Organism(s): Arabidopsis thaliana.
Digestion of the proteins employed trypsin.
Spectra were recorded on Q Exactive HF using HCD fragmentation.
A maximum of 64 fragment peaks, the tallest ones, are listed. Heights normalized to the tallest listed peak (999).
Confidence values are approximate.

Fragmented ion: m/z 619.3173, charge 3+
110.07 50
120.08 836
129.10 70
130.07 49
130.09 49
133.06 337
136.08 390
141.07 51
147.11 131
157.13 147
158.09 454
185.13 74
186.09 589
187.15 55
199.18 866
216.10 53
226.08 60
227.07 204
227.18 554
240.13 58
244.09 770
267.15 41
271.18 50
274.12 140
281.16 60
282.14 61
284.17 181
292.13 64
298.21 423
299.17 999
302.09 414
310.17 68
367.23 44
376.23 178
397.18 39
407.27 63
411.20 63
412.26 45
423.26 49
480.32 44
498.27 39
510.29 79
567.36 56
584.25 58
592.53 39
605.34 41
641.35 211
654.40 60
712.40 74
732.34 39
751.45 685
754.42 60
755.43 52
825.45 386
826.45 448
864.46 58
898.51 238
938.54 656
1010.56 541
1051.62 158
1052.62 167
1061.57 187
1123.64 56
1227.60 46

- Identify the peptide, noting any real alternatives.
  DQIGSFFYFPSLAVHK, probability 0.99

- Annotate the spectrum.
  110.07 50 imm. H
120.08 836 imm. F
129.10 70 y(1)-18
130.07 49 ?
130.09 49 y(1)-17
133.06 337 ?
136.08 390 imm. Y
141.07 51 ?
147.11 131 y(1)
157.13 147 ?
158.09 454 ?
185.13 74 ?
186.09 589 ?
187.15 55 ?
199.18 866 ?
216.10 53 a(2)
226.08 60 b(2)-18
227.07 204 b(2)-17
227.18 554 ?
240.13 58 ?
244.09 770 b(2)
267.15 41 y(2)-17
271.18 50 ?
274.12 140 internal GSF-18
281.16 60 ?
282.14 61 ?
284.17 181 y(2)
292.13 64 internal GSF
298.21 423 ?
299.17 999 internal QIG
302.09 414 ?
310.17 68 ?
367.23 44 ?
376.23 178 y(7)(2+)
397.18 39 ?
407.27 63 ?
411.20 63 ?
412.26 45 ?
423.26 49 ?
480.32 44 ?
498.27 39 ?
510.29 79 ?
567.36 56 y(5)
584.25 58 ?
592.53 39 ?
605.34 41 internal PSLAVH
641.35 211 ?
654.40 60 y(6)
712.40 74 ?
732.34 39 ?
751.45 685 y(7)
754.42 60 ?
755.43 52 ?
825.45 386 ?
826.45 448 ?
864.46 58 ?
898.51 238 y(8)
938.54 656 ?
1010.56 541 ?
1051.62 158 ?
1052.62 167 ?
1061.57 187 y(9)
1123.64 56 ?
1227.60 46 ?

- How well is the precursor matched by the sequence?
  The mass error is -0.2 ppm, as the calculated m/z is 619.3174.

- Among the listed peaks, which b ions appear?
  b2.

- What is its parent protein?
  (thale cress) hypothetical protein (AT9943_LOCUS17850, A0A7G2FAW2), residues 185 to 200 (not unique: other genes encoding it, 3).